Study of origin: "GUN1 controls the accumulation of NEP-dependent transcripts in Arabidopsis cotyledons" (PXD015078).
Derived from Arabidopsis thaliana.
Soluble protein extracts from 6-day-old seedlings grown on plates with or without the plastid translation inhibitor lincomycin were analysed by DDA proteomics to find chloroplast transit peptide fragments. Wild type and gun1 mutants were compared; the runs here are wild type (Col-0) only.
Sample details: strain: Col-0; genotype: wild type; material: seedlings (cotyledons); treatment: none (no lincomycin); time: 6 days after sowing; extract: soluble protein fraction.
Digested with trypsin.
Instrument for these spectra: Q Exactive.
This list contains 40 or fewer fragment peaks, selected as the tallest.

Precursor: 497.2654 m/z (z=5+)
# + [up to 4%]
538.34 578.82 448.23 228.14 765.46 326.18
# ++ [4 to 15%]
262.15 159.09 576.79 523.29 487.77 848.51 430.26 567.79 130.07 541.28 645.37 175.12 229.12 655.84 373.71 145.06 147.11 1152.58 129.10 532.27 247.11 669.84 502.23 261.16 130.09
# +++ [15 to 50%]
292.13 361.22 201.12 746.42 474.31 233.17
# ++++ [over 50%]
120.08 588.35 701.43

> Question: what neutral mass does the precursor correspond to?
The m/z less the proton mass (1.00728), all multiplied by 5, is 2481.291 Da.

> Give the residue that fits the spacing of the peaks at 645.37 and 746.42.
Peak-to-peak difference 101.05; matches threonine (T), residue mass 101.05.

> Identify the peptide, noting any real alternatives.
LFDERPHVSAWVADITSRPSAK 0.99

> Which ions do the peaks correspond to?
mz,ion
147.11,y1
645.37,y6
746.42,y7
373.71,y7++
430.26,y8++
487.77,y9++
523.29,y10++
261.16,b2
448.23,b7++
541.28,b9++
1152.58,b10
576.79,b10++
669.84,b11++
129.10,y1-H2O
130.09,y1-NH3
201.12,y2-NH3
532.27,b9-H2O++
567.79,b10-H2O++
233.17,a2
229.12,internal DI
120.08,Imm-F
159.09,Imm-W

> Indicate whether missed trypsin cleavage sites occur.
Zero missed sites.

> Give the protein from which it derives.
Glutathione S-transferase F7 (GSTF7, Q9SRY5), residues 185 to 206.